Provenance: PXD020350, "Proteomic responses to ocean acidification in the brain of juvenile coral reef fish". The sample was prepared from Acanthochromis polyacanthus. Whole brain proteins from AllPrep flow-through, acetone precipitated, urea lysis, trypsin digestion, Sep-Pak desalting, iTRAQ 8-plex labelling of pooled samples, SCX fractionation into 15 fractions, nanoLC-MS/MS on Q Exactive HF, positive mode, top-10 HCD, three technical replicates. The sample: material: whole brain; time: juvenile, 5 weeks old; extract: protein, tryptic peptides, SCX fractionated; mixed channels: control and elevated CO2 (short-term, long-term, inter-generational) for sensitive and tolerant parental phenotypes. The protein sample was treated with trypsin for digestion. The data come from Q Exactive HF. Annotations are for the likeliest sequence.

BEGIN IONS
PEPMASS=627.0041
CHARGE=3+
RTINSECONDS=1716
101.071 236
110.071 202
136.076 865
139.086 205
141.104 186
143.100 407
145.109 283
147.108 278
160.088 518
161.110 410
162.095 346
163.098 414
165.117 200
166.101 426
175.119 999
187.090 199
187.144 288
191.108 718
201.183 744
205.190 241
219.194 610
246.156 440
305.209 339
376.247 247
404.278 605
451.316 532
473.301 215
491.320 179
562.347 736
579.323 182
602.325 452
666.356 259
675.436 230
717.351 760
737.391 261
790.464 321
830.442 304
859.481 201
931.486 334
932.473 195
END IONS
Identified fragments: 175.119 [y1], 246.156 [y2], 602.325 [y5], 717.351 [y6], 830.442 [y7], 931.486 [y8], 404.278 [b1], 491.320 [b2], 562.347 [b3], 675.436 [b4], 790.464 [b5], 473.301 [b2-H2O], 859.481 [b6-H2O], 101.071 [immonium Q]
Interpretation: [iTRAQ8plex]-VSALDSATLDQVEAR, 0.99
Mods: an iTRAQ 8-plex tag on the N-terminus
Elemental formula: C72[13C]7H135N22[15N]O29
Precursor error: -5.1 ppm
Share of listed intensity explained: 39%
Residues whose order the peaks leave open: S6-A7, Q11-E13